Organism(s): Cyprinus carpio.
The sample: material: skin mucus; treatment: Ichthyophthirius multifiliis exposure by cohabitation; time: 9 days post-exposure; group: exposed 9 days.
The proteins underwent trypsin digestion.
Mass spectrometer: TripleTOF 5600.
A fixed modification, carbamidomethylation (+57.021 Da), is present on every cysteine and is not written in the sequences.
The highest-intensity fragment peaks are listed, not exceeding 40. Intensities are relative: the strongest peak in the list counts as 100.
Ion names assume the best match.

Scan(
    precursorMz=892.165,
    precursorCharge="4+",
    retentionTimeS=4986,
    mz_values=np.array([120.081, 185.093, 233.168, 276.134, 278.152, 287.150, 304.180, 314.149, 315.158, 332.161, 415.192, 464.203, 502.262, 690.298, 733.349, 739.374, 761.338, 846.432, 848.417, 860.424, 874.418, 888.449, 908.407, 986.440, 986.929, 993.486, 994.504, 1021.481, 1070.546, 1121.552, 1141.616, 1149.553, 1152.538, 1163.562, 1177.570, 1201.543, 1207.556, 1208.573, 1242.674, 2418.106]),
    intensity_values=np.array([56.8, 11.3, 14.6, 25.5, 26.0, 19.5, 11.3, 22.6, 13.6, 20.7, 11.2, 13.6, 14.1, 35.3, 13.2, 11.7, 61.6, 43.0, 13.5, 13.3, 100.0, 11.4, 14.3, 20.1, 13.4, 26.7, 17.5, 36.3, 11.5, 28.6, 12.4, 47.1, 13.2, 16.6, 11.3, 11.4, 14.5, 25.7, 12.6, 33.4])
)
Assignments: y9 = 1149.55, b7 = 761.34, b8 +L = 874.42, b15^2 = 848.42, ISM internal = 332.16, imm F = 120.08
Match: QISMTEALNRDDIHAAFICTENTNHEEHIR - 60%